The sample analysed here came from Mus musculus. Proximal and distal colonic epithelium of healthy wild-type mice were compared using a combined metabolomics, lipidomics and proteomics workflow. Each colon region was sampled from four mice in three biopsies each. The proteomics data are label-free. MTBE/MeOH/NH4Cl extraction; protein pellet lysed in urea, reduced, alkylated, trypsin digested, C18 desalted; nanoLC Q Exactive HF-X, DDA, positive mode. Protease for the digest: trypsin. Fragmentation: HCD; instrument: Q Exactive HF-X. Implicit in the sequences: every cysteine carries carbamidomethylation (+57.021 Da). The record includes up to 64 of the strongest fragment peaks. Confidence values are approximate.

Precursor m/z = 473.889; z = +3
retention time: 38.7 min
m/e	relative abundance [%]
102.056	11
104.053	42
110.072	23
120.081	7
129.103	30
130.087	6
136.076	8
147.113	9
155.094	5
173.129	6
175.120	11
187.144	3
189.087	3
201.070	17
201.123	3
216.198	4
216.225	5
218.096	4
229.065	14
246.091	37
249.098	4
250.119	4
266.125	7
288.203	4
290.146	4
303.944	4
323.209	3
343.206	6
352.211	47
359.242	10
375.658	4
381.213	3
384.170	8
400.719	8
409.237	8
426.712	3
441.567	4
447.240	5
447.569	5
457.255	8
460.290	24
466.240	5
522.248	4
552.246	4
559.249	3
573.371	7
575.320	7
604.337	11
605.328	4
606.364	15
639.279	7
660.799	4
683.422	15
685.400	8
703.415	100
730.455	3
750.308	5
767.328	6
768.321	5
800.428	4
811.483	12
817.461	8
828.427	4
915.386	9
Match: VNYKFESGTCSK
Conf.: probable
Other candidates: -
Mods: only the fixed ones
Molecular formula: C61H94N16O21S
Monoisotopic mass: 1418.6500 Da
Share of listed intensity explained: 17%
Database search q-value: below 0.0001
Observed mass: 1418.645 Da
Residues whose order the peaks leave open: N2-Y3, G8-S11
Annotation:
147.113  y1
552.246  y5
639.279  y6
768.321  y7
915.386  y8
522.248  y9²⁺
660.799  y11²⁺
129.103  y1-H2O
130.087  y1-NH3
750.308  y7-H2O
375.658  y7-H2O²⁺
102.056  immonium E
120.081  immonium F
136.076  immonium Y
Likely co-fragmented peptide: MNPPKFSK [z=2] - b2 246.091, y3 381.213, y5 606.364, y6 703.415, y7 817.461